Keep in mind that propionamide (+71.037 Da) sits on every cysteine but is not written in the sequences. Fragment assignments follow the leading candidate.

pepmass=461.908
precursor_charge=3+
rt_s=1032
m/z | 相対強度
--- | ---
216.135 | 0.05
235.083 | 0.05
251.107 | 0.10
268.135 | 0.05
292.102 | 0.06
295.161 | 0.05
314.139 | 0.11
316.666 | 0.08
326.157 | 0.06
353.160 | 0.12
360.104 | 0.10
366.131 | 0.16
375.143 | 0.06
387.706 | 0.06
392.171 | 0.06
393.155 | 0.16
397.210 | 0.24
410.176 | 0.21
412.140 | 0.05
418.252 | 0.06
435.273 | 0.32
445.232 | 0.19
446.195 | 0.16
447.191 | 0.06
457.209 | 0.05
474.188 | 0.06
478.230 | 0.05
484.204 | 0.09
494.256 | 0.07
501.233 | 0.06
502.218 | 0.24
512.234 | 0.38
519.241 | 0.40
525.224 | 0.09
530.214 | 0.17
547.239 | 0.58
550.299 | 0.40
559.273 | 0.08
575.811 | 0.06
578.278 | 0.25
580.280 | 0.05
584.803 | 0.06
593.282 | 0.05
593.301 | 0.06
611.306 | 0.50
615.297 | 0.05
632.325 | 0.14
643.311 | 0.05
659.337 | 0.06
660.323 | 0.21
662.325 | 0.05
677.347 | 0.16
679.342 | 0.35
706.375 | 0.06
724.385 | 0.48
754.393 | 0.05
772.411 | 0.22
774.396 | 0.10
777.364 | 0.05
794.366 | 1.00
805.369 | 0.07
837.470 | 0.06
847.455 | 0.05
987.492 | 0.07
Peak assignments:
397.210 y3
512.234 y4
611.306 y5
724.385 y6
837.470 y7
584.803 y10 2+
353.160 b3
410.176 b4
547.239 b5
660.323 b6
987.492 b9
494.256 b9 2+
216.135 y2-H2O
593.301 y5-H2O
706.375 y6-H2O
575.811 y10-H2O 2+
392.171 b4-H2O
393.155 b4-NH3
530.214 b5-NH3
519.241 a5
632.325 a6
366.131 DYS internal
445.232 HGHI internal
Assignment: TNHGHILVDYSK
Assignment confidence: near certain
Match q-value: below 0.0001
Protein: Glucose-6-phosphate isomerase (GPI, P06744)
Protein positions: 46-57

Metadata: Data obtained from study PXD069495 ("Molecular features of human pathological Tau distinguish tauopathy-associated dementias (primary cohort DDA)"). Derived from Homo sapiens. Sample conditions: material: cerebral cortex; clinical group: chronic traumatic encephalopathy; extract: sarkosyl-insoluble fraction. The peptides come from proteins digested with trypsin. Measured on timsTOF Pro.